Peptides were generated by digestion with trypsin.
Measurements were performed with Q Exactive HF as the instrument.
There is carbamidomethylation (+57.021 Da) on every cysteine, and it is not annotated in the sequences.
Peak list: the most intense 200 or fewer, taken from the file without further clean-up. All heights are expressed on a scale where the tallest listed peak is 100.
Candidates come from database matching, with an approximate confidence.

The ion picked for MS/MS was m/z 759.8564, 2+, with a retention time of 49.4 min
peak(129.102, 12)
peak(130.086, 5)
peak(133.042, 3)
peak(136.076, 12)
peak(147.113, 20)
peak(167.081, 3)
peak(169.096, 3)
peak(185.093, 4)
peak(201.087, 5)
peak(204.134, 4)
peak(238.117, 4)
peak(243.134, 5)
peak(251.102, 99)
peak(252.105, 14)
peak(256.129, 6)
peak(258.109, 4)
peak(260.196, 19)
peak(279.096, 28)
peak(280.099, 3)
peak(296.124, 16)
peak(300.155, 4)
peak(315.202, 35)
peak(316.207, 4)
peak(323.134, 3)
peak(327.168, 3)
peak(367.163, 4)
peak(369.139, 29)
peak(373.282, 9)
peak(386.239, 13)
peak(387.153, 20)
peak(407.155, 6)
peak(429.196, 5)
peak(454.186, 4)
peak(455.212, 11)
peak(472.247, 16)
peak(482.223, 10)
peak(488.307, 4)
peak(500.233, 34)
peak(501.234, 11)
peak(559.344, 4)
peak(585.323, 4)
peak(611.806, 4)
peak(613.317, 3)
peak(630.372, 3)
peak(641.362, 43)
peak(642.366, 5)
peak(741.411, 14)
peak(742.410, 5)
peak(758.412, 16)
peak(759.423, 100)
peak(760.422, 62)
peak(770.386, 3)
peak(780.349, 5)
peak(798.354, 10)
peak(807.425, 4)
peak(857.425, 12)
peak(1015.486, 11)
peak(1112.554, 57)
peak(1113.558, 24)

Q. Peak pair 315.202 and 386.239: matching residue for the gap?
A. Gap: 71.037 | Match: alanine (A) | Residue mass: 71.037

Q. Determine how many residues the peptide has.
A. Peptide length = 15 residues.

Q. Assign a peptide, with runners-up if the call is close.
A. DYQPSASEPSAAPAK (confidence 99%)

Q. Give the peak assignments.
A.
mz,ion
147.113,y1
315.202,y3
386.239,y4
641.362,y7
857.425,y9
1015.486,y11
1112.554,y12
279.096,b2
407.155,b3
129.102,y1-H2O
130.086,y1-NH3
611.806,y13-H2O++
251.102,a2
167.081,PS-H2O internal
169.096,AP internal
185.093,PS internal
238.117,PSA-H2O internal
256.129,PSA internal
136.076,immonium Y
252.105,a2 M+1
280.099,b2 M+1
316.207,y3 M+1
642.366,y7 M+1
1113.558,y12 M+1

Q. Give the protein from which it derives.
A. Acetyltransferase component of pyruvate dehydrogenase complex (LOC100804938, I1KH71), residues 204 to 218.

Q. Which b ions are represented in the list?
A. b2 and b3.

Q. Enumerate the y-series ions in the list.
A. y1, y3, y4, y7, y9, y11 and y12.

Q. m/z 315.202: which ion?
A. It is y3 at m/z 315.202: the last 3 residues (PAK), charge 1+.